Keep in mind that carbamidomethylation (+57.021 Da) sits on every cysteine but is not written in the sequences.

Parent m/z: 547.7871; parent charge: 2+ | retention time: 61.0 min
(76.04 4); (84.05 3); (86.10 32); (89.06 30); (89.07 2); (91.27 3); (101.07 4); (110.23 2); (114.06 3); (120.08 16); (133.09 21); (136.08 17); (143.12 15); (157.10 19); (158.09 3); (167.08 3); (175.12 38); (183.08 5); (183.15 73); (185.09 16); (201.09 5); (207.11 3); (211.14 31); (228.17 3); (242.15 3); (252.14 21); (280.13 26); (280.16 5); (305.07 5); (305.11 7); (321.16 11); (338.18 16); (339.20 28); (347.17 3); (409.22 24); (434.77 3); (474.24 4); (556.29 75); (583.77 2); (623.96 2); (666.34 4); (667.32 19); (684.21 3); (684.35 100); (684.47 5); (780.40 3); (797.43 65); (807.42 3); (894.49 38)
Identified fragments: 84.05 -> imm Q-NH3; 86.10 -> imm L/I; 101.07 -> imm Q; 114.06 -> b1+; 120.08 -> imm F; 136.08 -> imm Y; 157.10 -> int(SP-CO); 158.09 -> y1-NH3+; 167.08 -> int(SP-H2O); 175.12 -> y1+; 183.08 -> b2-H2O+; 183.15 -> int(PL-CO); 185.09 -> int(SP); 201.09 -> b2+; 211.14 -> int(PL); 242.15 -> int(LQ); 280.13 -> b3-H2O+; 321.16 -> y2-NH3+; 338.18 -> y2+; 339.20 -> int(PLQ); 347.17 -> int(QFA); 409.22 -> y3+; 556.29 -> y4+; 667.32 -> y5-NH3+; 684.35 -> y5+; 780.40 -> y6-NH3+; 797.43 -> y6+; 894.49 -> y7+
Potential peptides:
#1 (+42.01)-ASPLQFAYR - 0.99
Molecular formula: C51H75N13O14 | Theoretical neutral mass: 1093.5556 Da | Explained intensity: 82% | Bond coverage: 8 of 8 | Source protein: Eukaryotic translation initiation factor 2A (SMACR_06419, A0A8S8ZIL4) | Location: 2-10 | Organism: Sordaria macrospora

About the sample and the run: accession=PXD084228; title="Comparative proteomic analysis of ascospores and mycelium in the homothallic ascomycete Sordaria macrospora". The sample was obtained from Sordaria macrospora. Recorded for this sample: genotype: wild type; medium: SWG medium. The protein sample was treated with trypsin for digestion. Tandem mass spectra were obtained on Q Exactive HF by means of HCD fragmentation.